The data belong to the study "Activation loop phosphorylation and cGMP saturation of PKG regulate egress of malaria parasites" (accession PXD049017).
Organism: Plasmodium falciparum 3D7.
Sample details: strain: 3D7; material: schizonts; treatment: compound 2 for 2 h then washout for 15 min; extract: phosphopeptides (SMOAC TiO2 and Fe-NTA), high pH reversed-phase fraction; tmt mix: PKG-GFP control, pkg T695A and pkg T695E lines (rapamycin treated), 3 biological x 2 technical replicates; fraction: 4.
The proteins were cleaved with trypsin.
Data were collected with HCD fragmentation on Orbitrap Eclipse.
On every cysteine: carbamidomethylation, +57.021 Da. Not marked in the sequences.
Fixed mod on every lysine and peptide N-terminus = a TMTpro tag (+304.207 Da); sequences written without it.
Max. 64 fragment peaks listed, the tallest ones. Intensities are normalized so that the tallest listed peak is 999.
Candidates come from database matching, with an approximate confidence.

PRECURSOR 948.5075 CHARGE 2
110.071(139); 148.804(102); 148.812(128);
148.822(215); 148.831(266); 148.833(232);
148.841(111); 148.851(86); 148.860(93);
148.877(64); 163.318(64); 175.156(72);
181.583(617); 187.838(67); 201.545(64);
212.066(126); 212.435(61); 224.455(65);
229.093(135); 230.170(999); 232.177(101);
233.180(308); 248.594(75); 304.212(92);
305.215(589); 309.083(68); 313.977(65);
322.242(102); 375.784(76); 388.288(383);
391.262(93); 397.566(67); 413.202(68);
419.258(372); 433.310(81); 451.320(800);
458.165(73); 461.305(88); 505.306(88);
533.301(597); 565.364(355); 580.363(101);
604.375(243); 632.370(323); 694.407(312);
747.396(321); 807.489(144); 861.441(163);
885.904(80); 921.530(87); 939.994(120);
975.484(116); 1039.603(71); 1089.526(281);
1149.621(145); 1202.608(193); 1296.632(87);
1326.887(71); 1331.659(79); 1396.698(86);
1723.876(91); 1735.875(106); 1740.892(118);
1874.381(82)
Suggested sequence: NNVDNNNIENK (99%)
PTMs: only the fixed ones
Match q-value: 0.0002
From protein: protein-serine/threonine phosphatase (PF3D7_1012700, Q8IJR8)
Ions assigned: 451.320 is y1; 565.364 is y2; 694.407 is y3; 807.489 is y4; 921.530 is y5; 1149.621 is y7; 419.258 is b1; 533.301 is b2; 632.370 is b3; 747.396 is b4; 861.441 is b5; 975.484 is b6; 1089.526 is b7; 1202.608 is b8; 1331.659 is b9; 433.310 is y1-H2O; 391.262 is a1; 505.306 is a2; 604.375 is a3; 939.994 is parent-NH3++; 229.093 is int NN; 458.165 is int DNNN; 305.215 is intact tag